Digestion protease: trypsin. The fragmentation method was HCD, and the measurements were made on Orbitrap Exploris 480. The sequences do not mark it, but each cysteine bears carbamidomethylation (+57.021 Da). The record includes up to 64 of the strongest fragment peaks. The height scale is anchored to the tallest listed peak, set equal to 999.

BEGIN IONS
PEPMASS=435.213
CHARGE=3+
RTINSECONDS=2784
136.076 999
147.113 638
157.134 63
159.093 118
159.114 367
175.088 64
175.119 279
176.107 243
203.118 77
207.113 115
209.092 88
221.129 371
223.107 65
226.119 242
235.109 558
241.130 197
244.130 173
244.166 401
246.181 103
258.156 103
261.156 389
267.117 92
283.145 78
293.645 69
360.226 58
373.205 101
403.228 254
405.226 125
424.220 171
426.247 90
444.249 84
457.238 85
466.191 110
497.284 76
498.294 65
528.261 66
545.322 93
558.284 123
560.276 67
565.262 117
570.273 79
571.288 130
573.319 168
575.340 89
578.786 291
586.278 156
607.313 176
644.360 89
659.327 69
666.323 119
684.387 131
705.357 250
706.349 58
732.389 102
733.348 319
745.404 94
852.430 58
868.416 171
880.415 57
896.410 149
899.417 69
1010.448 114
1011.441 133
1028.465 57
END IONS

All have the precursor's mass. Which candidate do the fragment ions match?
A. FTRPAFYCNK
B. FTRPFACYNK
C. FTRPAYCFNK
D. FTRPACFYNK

Choice D (FTRPACFYNK).

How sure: 99%
Peak labels: imm. Y = 136.076 | y1 = 147.113 | y2 = 261.156 | a2 = 221.129 | b6 = 733.348 | y9^2 = 578.786 | a6 = 705.357 | y2-NH3 = 244.130 | y3 = 424.220 | b5 = 573.319 | y4 = 571.288 | b3 = 405.226 | a5 = 545.322 | int TRPA = 426.247 | y9-NH3^2 = 570.273 | b3^2 = 203.118 | y7 = 899.417 | y8^2 = 528.261 | b7 = 880.415